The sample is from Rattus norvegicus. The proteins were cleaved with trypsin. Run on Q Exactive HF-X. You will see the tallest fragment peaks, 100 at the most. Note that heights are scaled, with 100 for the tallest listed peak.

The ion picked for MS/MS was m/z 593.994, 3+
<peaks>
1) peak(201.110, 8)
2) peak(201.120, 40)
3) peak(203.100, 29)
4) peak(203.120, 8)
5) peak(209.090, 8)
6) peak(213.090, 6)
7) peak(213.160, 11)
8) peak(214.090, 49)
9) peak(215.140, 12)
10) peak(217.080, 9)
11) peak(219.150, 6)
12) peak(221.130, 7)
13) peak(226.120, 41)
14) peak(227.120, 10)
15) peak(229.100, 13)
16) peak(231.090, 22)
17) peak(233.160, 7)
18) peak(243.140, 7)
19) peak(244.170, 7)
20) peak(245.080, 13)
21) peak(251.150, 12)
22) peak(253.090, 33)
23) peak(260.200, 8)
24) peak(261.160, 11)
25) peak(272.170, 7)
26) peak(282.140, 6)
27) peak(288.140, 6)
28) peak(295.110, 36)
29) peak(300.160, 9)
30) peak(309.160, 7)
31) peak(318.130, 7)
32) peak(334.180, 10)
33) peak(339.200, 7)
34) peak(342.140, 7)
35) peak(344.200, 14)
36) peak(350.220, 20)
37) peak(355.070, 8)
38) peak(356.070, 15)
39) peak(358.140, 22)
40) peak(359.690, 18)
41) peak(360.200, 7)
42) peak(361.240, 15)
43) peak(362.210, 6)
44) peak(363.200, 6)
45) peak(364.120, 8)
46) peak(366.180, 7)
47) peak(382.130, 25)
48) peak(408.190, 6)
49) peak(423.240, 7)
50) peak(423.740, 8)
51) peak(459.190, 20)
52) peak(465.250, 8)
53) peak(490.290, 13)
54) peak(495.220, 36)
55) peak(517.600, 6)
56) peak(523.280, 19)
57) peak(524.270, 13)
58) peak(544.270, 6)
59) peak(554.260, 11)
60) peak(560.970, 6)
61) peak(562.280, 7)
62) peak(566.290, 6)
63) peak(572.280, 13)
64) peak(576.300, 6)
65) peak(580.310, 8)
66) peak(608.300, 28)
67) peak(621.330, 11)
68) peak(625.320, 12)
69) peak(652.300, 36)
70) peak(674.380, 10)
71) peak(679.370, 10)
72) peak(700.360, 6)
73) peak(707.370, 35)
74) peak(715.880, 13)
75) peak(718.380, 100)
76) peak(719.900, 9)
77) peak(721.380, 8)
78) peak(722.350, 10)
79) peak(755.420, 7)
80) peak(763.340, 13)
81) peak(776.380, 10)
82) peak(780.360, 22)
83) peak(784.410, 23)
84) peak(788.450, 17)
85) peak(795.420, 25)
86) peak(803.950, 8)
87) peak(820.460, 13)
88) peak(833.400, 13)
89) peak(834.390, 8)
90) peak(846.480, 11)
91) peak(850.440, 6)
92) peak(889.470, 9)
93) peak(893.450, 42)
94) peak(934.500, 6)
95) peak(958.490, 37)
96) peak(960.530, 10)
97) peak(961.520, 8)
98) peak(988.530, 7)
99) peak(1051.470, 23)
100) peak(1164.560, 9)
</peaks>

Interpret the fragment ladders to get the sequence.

The uncharged mass of the precursor at m/z 593.994 (3+) is 1778.960 Da.

Reading from the C-terminal end, the y series starts at water plus a proton (19.018):
y2 260.200: +241.182 = a gap that may be K + L/I (this step gives no order)
y3 361.240: +101.040 = T
y4 490.290: +129.050 = E
y5 621.330: +131.040 = M
y6 718.380: +97.050 = P
y7 846.480: +128.100 = K
y8 960.530: +114.050 = N
How far from the last y ion to MH+? 819.44 = a gap of unknown composition

Stepping through the b ions from the N-terminus, beginning from a proton (1.007):
b2 213.160: +212.153 = a gap that may be L/I + V (this step gives no order)
b3 350.220: +137.060 = H
b4 465.250: +115.030 = D
b6 707.370: +242.120 = a gap that may be E + L/I, or K + N, or N + Q (this step gives no order)
b7 820.460: +113.090 = L/I
b8 934.500: +114.040 = N

From these steps alone: (212.153 Da)HD(242.120 Da)LNKPMET(241.182 Da). I and L are not distinguished.

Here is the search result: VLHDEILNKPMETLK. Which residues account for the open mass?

212.153: VL, 212.152 by calculation
242.120: EI, 242.127 by calculation
241.182: LK, 241.179 by calculation
Total: 1778.960 Da calculated, 1778.960 Da from the precursor.

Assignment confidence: high, 99%
Fragment ions: y2 = 260.200, y3 = 361.240, y4 = 490.290, y5 = 621.330, y6 = 718.380, y6++ = 359.690, y7 = 846.480, y7++ = 423.740, y8 = 960.530, y12++ = 715.880, y13++ = 784.410, y14+++ = 560.970, b2 = 213.160, b3 = 350.220, b4 = 465.250, b6 = 707.370, b7 = 820.460, b8 = 934.500, y6-H2O = 700.360, b9-NH3++ = 523.280, internal LHD = 366.180, internal PMET = 459.190, internal LHDE = 495.220